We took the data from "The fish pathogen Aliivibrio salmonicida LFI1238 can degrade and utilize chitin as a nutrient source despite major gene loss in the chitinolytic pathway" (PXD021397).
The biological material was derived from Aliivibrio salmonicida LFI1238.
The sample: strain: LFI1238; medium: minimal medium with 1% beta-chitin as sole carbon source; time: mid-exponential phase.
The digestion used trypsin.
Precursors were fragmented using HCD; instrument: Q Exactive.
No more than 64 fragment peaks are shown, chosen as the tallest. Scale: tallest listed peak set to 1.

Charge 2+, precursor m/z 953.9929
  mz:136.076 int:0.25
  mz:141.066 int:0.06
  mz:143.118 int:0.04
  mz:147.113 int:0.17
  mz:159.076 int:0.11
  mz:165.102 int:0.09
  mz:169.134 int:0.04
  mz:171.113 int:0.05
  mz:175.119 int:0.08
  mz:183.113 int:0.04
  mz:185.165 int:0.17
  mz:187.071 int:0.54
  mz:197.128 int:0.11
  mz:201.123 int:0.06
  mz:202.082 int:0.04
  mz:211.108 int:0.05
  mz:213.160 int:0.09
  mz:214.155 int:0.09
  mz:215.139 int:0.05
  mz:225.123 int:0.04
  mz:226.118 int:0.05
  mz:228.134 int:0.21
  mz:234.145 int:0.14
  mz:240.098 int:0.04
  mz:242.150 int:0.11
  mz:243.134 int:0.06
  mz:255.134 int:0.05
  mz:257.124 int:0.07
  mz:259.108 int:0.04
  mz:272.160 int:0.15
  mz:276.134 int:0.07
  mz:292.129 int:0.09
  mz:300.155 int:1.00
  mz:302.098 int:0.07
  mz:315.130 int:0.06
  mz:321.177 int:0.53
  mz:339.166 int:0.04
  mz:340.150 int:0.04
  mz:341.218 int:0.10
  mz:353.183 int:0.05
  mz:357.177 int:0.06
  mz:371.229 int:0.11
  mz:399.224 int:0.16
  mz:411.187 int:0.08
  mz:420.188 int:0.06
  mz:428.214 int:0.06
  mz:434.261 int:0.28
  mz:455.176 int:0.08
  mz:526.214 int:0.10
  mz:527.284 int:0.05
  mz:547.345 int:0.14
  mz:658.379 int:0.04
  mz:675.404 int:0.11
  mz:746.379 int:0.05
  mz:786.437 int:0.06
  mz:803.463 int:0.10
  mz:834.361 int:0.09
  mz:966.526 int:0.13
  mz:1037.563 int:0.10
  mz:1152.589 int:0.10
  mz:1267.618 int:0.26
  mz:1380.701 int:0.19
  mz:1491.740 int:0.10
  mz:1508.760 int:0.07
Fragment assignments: 300.155 is b3, 187.071 is b2, 321.177 is y3, 434.261 is y4, 1267.618 is y11, 136.076 is immonium Y, 228.134 is internal-VQ, 1380.701 is y12, 147.113 is y1, 185.165 is internal-LV-28, 399.224 is b4, 272.160 is a3, 234.145 is y2, 547.345 is y5, 966.526 is y8, 371.229 is a4, 159.076 is a2, 675.404 is y6, 242.150 is internal-QL, 1037.563 is y9, 1152.589 is y10, 1491.740 is y13-17, 341.218 is internal-LVQ, 803.463 is y7, 213.160 is internal-LV, 214.155 is internal-QL-28, 292.129 is internal-YQ, 302.098 is internal-DDA, 1508.760 is y13, 257.124 is internal-QQ, 243.134 is internal-EL, 357.177 is internal-QLD, 201.123 is internal-IS, 786.437 is y7-17, 420.188 is internal-YQQ, 215.139 is internal-EL-28, 527.284 is b5, 183.113 is internal-IS-18, 225.123 is internal-EL-18, 658.379 is y6-17
Assignment: GELVQLDDAYQQIISSK (prob. 99%)
Elemental formula: C83H135N21O30
Calculated monoisotopic mass: 1905.9684 Da
Intensity explained: 81%
Backbone bonds with an ion: 15 of 16
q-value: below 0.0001
From protein: 33 kDa chaperonin (hslO, B6EGP6)
Species: Aliivibrio salmonicida
Precursor neutral mass: 1905.971 Da